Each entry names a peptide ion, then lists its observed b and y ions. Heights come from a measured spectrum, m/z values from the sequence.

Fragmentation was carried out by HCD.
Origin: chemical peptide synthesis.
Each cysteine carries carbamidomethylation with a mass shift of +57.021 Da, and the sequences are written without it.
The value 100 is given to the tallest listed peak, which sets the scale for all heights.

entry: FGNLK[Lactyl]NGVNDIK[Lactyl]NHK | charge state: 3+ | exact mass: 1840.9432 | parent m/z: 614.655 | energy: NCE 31
# Mass|rel_int|assignment
147.113|39.84|y1
205.097|77.05|b2
284.172|32.47|y2
299.669|3.45|y4^2
316.674|2.41|b5^2
319.140|83.89|b3
356.211|24.32|y5^2
373.695|4.68|b6^2
398.215|27.66|y3
402.206|24.13|b7^2
413.725|13.07|y6^2
432.224|26.25|b4
470.746|22.94|y7^2
520.280|10.24|y8^2
548.791|23.33|y9^2
598.331|76.61|y4
605.812|59.33|y10^2
622.817|0.50|b11^2
632.340|13.56|b5
705.870|57.81|y11^2
711.415|50.24|y5
746.383|3.05|b6
762.412|22.24|y12^2
779.897|2.94|b13^2
803.405|9.19|b7
819.434|18.58|y13^2
826.442|41.26|y6
847.945|25.66|y14^2
902.473|3.31|b8
940.485|100.00|y7
1016.516|1.57|b9
1039.553|4.53|y8
1096.575|36.21|y9
1131.543|5.24|b10
1210.617|31.96|y10
1410.734|2.30|y11
//

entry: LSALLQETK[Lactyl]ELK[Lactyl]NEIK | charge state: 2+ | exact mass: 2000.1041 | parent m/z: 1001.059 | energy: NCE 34
# Mass|rel_int|assignment
147.113|24.48|y1
201.123|14.06|b2
260.197|23.07|y2
272.160|100.00|b3
385.245|45.00|b4
389.239|6.54|y3
498.329|6.74|b5
503.282|39.38|y4
703.398|38.18|y5
755.430|4.07|b7
816.483|33.23|y6
945.525|34.50|y7
1145.641|21.59|y8
1246.689|44.38|y9
1375.731|35.42|y10
1503.790|36.57|y11
1616.874|19.48|y12
//

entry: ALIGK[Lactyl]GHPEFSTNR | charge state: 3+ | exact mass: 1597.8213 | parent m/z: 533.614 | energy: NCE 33
# Mass|rel_int|assignment
175.119|19.69|y1
185.128|32.42|b2
289.162|4.12|y2
298.213|1.97|b3
390.210|1.45|y3
425.706|5.24|y7^2
477.242|5.79|y4
494.236|5.44|y8^2
522.747|5.83|y9^2
622.805|11.70|y10^2
624.310|11.63|y5
651.315|79.15|y11^2
707.857|47.29|y12^2
749.430|3.05|b7
753.353|6.49|y6
850.405|100.00|y7
975.526|1.67|b9
987.464|6.19|y8
1044.486|14.05|y9
//

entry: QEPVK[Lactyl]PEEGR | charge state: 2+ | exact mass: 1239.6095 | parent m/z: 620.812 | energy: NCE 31
# Mass|rel_int|assignment
175.119|20.14|y1
232.140|12.71|y2
258.108|19.69|b2
294.143|3.90|y5^2
355.161|3.12|b3
361.183|8.67|y3
394.201|12.93|y6^2
443.735|1.78|y7^2
454.230|3.26|b4
490.226|3.14|y4
492.261|72.75|y8^2
587.278|100.00|y5
654.346|3.17|b5
751.398|0.13|b6
787.394|31.10|y6
886.463|7.08|y7
983.516|89.26|y8
1112.558|0.72|y9
//

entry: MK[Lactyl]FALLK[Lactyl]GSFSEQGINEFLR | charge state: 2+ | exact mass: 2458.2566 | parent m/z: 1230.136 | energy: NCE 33
# Mass|rel_int|assignment
175.119|24.40|y1
288.203|5.34|y2
332.164|57.23|b2
435.271|17.77|y3
479.232|43.68|b3
550.269|30.69|b4
564.314|6.60|y4
663.353|21.40|b5
678.357|15.54|y5
776.438|10.06|b6
848.462|20.08|y7
976.521|14.40|y8
1105.564|13.38|y9
1192.596|21.95|y10
1339.664|16.78|y11
1426.696|24.85|y12
1483.718|100.00|y13
1683.834|48.46|y14
1796.918|32.30|y15
1910.002|12.93|y16
1981.039|8.40|y17
//

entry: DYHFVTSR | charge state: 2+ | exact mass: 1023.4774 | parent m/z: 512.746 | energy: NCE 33
# Mass|rel_int|assignment
175.119|9.83|y1
262.151|2.84|y2
279.098|0.76|b2
363.199|11.23|y3
373.701|68.12|y6^2
416.156|31.96|b3
455.233|7.01|y7^2
462.267|42.16|y4
563.225|4.53|b4
609.336|100.00|y5
662.293|1.45|b5
746.394|21.31|y6
763.341|0.49|b6
909.458|1.01|y7
//

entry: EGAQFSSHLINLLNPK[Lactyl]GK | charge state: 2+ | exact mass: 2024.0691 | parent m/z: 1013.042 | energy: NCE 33
# Mass|rel_int|assignment
147.113|17.97|y1
204.134|19.32|y2
386.167|5.36|b4
404.250|12.82|y3
501.303|100.00|y4
615.346|24.67|y5
841.514|9.00|y7
844.358|10.07|b8
955.557|7.07|y8
957.442|6.34|b9
1068.641|12.70|y9
1070.526|15.65|b10
1184.569|7.90|b11
1297.654|6.78|b12
1524.781|6.28|b14
//

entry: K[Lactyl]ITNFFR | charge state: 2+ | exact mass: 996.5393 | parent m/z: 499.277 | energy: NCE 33
# Mass|rel_int|assignment
175.119|9.27|y1
314.207|4.24|b2
322.187|3.95|y2
415.255|3.38|b3
469.256|5.51|y3
583.299|10.66|y4
676.366|0.52|b5
684.346|100.00|y5
797.430|24.91|y6
//

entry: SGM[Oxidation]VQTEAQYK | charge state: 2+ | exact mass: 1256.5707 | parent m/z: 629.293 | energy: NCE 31
# Mass|rel_int|assignment
145.061|8.26|b2
147.113|18.44|y1
292.096|100.00|b3
310.176|29.05|y2
370.185|0.30|y6^2
391.165|17.08|b4
434.214|1.19|y7^2
438.235|13.11|y3
483.748|1.75|y8^2
509.272|20.30|y4
519.223|5.45|b5
557.266|4.84|y9^2
638.314|14.92|y5
739.362|60.40|y6
820.351|1.15|b8
867.421|62.35|y7
966.489|44.09|y8
1111.472|0.41|b10
1113.525|0.71|y9
1170.546|0.61|y10
//

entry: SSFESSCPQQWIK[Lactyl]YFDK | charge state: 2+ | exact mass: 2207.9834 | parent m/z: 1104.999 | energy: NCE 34
# Mass|rel_int|assignment
147.113|28.03|y1
262.140|52.34|y2
322.140|18.13|b3
409.208|70.61|y3
451.182|27.10|b4
572.271|70.26|y4
772.388|98.68|y5
885.472|39.87|y6
1071.551|42.60|y7
1199.609|21.47|y8
1424.721|100.00|y10
//

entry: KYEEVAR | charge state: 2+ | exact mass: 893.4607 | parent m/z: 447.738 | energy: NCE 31
# Mass|rel_int|assignment
175.119|16.83|y1
246.156|4.81|y2
275.629|0.02|b4^2
292.166|7.53|b2
302.158|0.13|y5^2
345.224|13.49|y3
360.682|0.03|b6^2
383.690|1.35|y6^2
421.208|2.53|b3
474.267|23.32|y4
550.251|0.98|b4
603.310|65.58|y5
649.319|1.36|b5
720.356|1.03|b6
766.373|100.00|y6
//

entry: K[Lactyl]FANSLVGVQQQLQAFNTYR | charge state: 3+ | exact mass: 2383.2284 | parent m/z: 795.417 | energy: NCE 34
# Mass|rel_int|assignment
175.119|100.00|y1
348.192|16.76|b2
419.229|28.78|b3
439.230|13.67|y3
445.243|16.31|b8^2
533.272|15.44|b4
553.273|41.36|y4
620.304|20.69|b5
700.341|33.91|y5
733.388|30.27|b6
771.378|68.46|y6
899.437|96.29|y7
1012.521|56.74|y8
1140.580|21.06|y9
1268.638|28.10|y10
1396.697|19.53|y11
//